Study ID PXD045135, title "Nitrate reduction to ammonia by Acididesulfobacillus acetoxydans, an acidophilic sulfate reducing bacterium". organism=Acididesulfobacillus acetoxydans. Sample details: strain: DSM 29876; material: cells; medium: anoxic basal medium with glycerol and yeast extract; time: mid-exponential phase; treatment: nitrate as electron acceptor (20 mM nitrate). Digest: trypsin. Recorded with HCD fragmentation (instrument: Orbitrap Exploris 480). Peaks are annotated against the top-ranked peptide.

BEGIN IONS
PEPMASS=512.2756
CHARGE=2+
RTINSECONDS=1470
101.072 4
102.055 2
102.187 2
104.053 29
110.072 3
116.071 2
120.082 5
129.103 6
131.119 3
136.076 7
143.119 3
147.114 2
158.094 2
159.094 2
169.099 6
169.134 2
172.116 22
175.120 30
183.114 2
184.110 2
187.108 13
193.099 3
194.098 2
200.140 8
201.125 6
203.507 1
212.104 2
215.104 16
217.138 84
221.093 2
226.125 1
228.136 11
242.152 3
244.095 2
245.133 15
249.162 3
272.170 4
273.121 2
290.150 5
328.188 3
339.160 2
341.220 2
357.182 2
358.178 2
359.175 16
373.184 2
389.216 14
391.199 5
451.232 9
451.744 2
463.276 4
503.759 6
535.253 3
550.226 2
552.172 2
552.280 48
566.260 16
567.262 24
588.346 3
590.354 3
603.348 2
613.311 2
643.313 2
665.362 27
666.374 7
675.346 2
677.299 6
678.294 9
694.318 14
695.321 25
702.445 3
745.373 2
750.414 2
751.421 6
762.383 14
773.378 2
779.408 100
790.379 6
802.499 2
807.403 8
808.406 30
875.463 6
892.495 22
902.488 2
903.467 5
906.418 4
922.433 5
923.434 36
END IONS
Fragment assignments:
M immonium 104.05
Y immonium 136.08
y(1)-NH3 158.09
y(1) 175.12
internal-LN-CO 200.14
a(2) 217.14
internal-LN 228.14
b(2) 245.13
y(2)-NH3 273.12
y(2) 290.15
internal-LNL 341.22
b(3) 359.18
y(3) 389.22
internal-NLY 391.20
precursor-NH3 2+ 503.76
y(4)-NH3 535.25
y(4) 552.28
y(5) 665.36
y(6)-NH3 762.38
y(6) 779.41
y(7)-NH3 875.46
y(7) 892.50
Leading candidate: MLNLYVDR
P(correct): 0.90
Calculated mass: 1022.5219 Da; Precursor mass error: +14.4 ppm; Share of listed intensity explained: 54%; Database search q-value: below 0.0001; Protein: PspA/IM30 family (DEACI_2451, A0A8S0WGD1); Location: 42-49; Taxon: Acididesulfobacillus acetoxydans; Observed mass: 1022.537 Da; Order not fixed by the main ion series: none
Further peaks fit a co-eluting peptide: VDLQDFER, charge 2, m/z 511.25; its peaks: b(2) 215.10, b(3) 328.19, y(3) 451.23, y(4) 566.26, y(5) 694.32, y(6) 807.40, y(7) 922.43